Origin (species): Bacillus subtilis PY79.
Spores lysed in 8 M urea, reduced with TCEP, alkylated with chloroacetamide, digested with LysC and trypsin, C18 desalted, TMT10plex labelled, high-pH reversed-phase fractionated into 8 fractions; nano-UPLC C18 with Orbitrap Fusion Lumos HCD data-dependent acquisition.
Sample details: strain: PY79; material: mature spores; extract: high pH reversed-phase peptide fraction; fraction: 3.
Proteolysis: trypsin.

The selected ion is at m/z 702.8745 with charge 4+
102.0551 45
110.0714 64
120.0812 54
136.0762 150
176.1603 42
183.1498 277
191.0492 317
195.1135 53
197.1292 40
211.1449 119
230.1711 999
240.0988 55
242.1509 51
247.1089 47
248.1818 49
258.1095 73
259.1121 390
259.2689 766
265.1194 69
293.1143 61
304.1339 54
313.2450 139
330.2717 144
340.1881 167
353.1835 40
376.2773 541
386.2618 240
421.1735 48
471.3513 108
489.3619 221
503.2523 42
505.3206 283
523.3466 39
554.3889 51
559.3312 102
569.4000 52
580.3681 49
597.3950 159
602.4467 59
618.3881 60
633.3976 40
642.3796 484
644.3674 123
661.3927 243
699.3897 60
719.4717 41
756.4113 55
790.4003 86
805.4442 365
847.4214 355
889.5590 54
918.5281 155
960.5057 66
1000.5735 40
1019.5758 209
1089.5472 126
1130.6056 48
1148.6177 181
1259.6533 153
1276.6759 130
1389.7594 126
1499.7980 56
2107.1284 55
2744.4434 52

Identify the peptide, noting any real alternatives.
{"(+42.01)-M(+15.99)IK(+229.16)PIEYEQLQETLYHEK(+229.16)": "90%"}

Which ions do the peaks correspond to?
376.2773,y1+
505.3206,y2+
642.3796,y3+
805.4442,y4+
918.5281,y5+
1019.5758,y6+
1148.6177,y7+
1276.6759,y8+
1389.7594,y9+
1130.6056,y7-H2O+
1259.6533,y8-NH3+
1499.7980,y10-H2O+
340.1881,internal PIE
421.1735,internal YEQ
503.2523,internal PIEY
102.0551,E immonium
110.0714,H immonium
136.0762,Y immonium
230.1711,tag ion